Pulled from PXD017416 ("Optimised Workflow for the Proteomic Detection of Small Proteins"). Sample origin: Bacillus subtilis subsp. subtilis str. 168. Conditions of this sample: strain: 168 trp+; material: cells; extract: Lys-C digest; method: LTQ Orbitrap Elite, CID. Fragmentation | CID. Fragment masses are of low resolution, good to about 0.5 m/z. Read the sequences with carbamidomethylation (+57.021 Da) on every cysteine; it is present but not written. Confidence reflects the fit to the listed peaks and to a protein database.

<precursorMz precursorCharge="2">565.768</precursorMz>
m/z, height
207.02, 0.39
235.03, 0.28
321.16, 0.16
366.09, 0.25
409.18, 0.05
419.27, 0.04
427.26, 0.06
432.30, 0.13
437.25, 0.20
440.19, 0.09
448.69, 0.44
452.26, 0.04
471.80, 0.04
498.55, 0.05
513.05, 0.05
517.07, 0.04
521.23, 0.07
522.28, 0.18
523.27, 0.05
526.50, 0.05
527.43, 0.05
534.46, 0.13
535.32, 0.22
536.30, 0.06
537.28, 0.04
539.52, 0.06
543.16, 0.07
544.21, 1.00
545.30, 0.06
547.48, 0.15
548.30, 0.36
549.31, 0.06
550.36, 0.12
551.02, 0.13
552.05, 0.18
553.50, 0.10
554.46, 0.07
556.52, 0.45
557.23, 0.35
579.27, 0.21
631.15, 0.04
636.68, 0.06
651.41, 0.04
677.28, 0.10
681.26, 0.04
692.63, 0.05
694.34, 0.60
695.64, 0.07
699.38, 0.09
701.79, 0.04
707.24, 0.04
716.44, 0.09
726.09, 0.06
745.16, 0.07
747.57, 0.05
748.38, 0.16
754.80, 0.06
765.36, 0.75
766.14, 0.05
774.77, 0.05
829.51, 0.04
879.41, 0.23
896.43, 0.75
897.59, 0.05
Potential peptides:
  SFMADFNK(+43.01)K (more likely than not)
  SFMADFNKK(+43.01) (less likely)
From protein: Iron(3+)-hydroxamate-binding protein YxeB (yxeB, P54941)
Position in protein: 162-170
Peaks accounted for under the best match:
* 432.30 = y(3) +NK(+43.01)K
* 579.27 = y(4) +F
* 694.34 = y(5) +D
* 765.36 = y(6) +A
* 896.43 = y(7) +M
* 448.69 = y(7)(2+)
* 522.28 = y(8)(2+) +F
* 235.03 = b(2) +SF
* 366.09 = b(3) +M
* 437.25 = b(4) +A
* 552.05 = b(5) +D
* 699.38 = b(6) +F
* 677.28 = y(5)-NH3
* 748.38 = y(6)-NH3
* 879.41 = y(7)-NH3
* 681.26 = b(6)-H2O
* 207.02 = a(2)
* 409.18 = a(4)
* 556.52 = prec-H2O(2+)
* 897.59 = y(7)+i